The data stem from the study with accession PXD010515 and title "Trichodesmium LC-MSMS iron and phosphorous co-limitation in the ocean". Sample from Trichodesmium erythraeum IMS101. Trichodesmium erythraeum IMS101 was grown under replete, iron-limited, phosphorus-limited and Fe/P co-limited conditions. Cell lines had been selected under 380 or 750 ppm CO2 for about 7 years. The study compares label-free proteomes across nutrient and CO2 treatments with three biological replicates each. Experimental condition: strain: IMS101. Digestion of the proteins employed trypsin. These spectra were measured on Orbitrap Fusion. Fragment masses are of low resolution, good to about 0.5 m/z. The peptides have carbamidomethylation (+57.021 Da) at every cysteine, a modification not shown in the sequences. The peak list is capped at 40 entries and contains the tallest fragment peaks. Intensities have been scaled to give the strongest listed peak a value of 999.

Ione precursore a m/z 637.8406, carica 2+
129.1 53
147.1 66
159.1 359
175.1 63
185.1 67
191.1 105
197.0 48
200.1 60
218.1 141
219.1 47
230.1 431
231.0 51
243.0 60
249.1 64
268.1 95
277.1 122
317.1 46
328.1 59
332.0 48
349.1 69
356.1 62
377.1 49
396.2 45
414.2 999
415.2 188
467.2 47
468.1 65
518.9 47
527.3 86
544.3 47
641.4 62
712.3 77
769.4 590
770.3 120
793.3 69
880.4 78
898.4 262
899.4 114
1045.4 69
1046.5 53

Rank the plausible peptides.
TGAFEGANIPVAK (prob. 99%)

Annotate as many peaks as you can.
414.2 y4, 769.4 y8, 230.1 b3, 159.1 b2, 898.4 y9, 415.2 y4 13C, 218.1 y2, 770.3 y8 13C, 899.4 y9 13C, 527.3 y5, 880.4 y9-H2O, 712.3 y7, 1045.4 y10, 349.1 a4, 147.1 y1, 641.4 y6, 200.1 y2-H2O, 1046.5 y10 13C, 129.1 y1-H2O, 377.1 b4, 317.1 y3, 396.2 y4-H2O

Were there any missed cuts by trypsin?
Zero missed sites.

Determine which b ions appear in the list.
b2, b3 and b4.